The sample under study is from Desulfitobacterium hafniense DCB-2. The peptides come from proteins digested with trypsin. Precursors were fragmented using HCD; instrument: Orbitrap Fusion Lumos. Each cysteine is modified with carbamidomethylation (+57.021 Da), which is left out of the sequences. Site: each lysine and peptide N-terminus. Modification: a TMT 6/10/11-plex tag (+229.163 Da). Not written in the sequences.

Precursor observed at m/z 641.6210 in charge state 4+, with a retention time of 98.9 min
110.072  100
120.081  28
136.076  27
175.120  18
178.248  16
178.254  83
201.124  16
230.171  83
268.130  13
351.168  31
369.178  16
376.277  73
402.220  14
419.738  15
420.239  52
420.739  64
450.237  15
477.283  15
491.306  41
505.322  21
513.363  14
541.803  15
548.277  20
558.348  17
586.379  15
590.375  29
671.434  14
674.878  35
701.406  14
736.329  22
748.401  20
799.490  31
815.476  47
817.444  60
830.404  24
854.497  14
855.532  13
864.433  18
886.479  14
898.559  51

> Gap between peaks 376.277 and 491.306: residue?
The separation is 115.029, consistent with aspartate (D) at residue mass 115.027.

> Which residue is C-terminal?
Residue: lysine (K).

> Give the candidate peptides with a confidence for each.
VTQIQVPTHDVADVLQVDK
Chance of being right: 0.99

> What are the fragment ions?
110.07 immonium H, 230.17 cleaved tag, 376.28 y1, 491.31 y2, 558.35 b3, 590.38 y3, 671.43 b4, 674.88 b10 2+, 701.41 y4-NH3, 799.49 b5, 817.44 b13 2+, 898.56 b6

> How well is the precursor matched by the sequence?
The m/z calculates to 641.6179, so the error is +4.9 ppm.

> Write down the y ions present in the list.
y1, y2 and y3.

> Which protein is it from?
Aspartokinase (Dhaf_3659, B8FQY9), residues 273 to 291.

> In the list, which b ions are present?
b3, b4, b5, b6, b10 and b13.